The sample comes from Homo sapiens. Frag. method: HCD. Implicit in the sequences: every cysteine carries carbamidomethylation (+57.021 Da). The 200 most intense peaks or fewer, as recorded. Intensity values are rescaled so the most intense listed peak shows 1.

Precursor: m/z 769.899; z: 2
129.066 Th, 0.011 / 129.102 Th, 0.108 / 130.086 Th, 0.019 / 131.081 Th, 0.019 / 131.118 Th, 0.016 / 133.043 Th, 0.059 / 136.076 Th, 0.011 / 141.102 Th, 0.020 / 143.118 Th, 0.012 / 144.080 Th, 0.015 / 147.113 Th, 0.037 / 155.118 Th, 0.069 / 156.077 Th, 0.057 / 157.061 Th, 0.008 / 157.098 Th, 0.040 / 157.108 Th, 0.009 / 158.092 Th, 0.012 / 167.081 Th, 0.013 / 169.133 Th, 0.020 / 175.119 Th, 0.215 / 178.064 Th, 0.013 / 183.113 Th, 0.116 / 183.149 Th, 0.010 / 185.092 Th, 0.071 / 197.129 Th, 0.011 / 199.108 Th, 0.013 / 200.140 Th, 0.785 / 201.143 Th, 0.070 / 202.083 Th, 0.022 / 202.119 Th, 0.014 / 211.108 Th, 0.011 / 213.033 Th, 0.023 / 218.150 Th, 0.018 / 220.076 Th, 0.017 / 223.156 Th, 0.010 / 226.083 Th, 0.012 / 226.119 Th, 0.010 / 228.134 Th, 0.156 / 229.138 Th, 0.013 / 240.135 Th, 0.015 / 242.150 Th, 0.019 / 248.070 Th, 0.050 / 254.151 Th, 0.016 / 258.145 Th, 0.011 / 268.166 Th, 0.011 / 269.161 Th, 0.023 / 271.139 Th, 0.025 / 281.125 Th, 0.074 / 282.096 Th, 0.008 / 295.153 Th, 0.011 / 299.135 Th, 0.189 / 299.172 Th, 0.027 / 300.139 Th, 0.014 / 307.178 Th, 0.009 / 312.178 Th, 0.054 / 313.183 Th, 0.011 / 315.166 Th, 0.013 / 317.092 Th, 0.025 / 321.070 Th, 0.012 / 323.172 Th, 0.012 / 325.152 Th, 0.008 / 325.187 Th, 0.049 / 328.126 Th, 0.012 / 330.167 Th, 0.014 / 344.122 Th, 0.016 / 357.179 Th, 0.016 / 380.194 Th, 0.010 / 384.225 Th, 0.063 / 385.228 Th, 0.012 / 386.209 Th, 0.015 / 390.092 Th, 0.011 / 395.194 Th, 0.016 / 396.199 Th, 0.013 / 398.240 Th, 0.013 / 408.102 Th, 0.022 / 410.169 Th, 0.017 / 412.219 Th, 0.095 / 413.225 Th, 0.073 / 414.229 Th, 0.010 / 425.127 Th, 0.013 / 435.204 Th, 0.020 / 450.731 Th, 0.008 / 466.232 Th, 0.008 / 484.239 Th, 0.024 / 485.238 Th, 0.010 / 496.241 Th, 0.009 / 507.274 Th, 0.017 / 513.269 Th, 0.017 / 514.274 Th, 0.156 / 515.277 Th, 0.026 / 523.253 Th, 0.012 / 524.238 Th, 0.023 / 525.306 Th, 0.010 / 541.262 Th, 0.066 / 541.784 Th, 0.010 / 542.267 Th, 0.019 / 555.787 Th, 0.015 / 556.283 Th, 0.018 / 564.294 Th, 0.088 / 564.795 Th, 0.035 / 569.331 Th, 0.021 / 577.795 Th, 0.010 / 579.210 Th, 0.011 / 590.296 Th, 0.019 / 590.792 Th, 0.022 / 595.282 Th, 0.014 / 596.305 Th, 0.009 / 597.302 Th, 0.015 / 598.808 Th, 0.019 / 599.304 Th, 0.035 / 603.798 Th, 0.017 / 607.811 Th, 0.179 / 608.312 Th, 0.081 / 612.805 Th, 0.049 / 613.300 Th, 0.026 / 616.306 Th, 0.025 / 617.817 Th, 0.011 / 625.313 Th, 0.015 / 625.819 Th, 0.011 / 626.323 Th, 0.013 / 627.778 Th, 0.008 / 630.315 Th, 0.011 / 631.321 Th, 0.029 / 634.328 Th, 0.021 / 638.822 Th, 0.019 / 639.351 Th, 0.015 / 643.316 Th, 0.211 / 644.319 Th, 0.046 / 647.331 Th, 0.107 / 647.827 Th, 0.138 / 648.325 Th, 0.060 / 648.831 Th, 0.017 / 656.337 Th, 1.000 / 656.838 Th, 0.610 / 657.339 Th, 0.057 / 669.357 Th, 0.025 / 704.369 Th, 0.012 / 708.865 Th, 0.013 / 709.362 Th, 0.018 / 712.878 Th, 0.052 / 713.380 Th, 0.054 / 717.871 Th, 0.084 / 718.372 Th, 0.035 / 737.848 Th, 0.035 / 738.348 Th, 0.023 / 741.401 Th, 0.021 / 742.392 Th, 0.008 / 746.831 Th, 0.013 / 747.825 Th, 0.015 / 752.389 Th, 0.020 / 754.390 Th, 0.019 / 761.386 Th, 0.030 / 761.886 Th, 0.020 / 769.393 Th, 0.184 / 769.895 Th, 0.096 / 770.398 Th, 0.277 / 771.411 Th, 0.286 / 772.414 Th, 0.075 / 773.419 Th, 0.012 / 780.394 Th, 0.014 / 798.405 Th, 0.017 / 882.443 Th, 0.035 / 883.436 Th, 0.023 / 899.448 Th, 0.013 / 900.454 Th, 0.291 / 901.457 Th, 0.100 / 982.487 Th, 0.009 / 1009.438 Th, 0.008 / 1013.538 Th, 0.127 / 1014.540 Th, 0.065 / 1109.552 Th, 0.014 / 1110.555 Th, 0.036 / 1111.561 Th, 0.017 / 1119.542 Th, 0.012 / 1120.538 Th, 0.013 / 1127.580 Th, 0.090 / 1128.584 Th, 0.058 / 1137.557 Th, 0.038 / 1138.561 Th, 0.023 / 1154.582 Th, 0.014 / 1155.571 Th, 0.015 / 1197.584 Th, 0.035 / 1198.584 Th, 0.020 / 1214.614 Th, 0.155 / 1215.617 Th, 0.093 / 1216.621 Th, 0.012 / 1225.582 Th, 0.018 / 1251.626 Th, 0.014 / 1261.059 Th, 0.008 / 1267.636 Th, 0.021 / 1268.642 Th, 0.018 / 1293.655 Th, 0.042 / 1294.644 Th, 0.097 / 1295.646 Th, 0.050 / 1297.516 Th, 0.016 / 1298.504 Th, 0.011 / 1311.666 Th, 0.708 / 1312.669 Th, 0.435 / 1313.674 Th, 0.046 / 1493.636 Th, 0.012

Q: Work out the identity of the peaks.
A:
  157.098 internal PS-CO
  157.108 y1-H2O
  158.092 y1-NH3
  167.081 internal PS-H2O
  175.119 y1
  185.092 internal PS
  200.140 a2
  201.143 a2 iso1
  202.083 internal SN
  211.108 b2-NH3
  228.134 b2
  229.138 b2 iso1
  240.135 internal EK-H2O
  258.145 internal EK
  281.125 internal PSN-H2O
  295.153 y2-NH3
  299.135 internal PSN
  300.139 internal PSN iso1
  307.178 b3-H2O
  312.178 y2
  313.183 y2 iso1
  315.166 internal SNL
  325.187 b3
  357.179 internal NLE
  384.225 a4
  385.228 a4 iso1
  386.209 y6 2+
  395.194 b4-NH3
  412.219 b4
  450.731 y7 2+
  507.274 y8 2+
  513.269 b9 2+
  514.274 y4
  515.277 y4 iso1
  541.262 internal PSNLE
  542.267 internal PSNLE iso1
  555.787 y9-NH3 2+
  564.294 y9 2+
  564.795 y9 2+ iso1
  598.808 y10-H2O 2+
  607.811 y10 2+
  608.312 y10 2+ iso1
  639.351 b6
  643.316 y5
  644.319 y5 iso1
  647.331 y11-H2O 2+
  647.827 y11-NH3 2+
  648.325 y11-NH3 2+ iso1
  648.831 y11-NH3 2+ iso2
  656.337 y11 2+
  656.838 y11 2+ iso1
  657.339 y11 2+ iso2
  669.357 internal PSNLEK
  704.369 y12-NH3 2+
  712.878 y12 2+
  713.380 y12 2+ iso1
  754.390 y6-NH3
  761.386 parent-NH3 2+
  761.886 parent-NH3 2+ iso1
  769.895 parent 2+
  882.443 y7-H2O
  883.436 y7-NH3
  900.454 y7
  901.457 y7 iso1
  1013.538 y8
  1014.540 y8 iso1
  1109.552 b10-NH3
  1110.555 y9-NH3
  1111.561 y9-NH3 iso1
  1127.580 y9
  1128.584 y9 iso1
  1197.584 y10-NH3
  1198.584 y10-NH3 iso1
  1214.614 y10
  1215.617 y10 iso1
  1216.621 y10 iso2
  1293.655 y11-H2O
  1294.644 y11-NH3
  1295.646 y11-NH3 iso1
  1311.666 y11
  1312.669 y11 iso1
  1313.674 y11 iso2

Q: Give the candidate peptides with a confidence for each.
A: NLPSNLEKETTHR
Confidence: 0.99

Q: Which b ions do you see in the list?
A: b2, b3, b4, b6 and b9.

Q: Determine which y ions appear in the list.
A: y1, y2, y4, y5, y6, y7, y8, y9, y10, y11 and y12.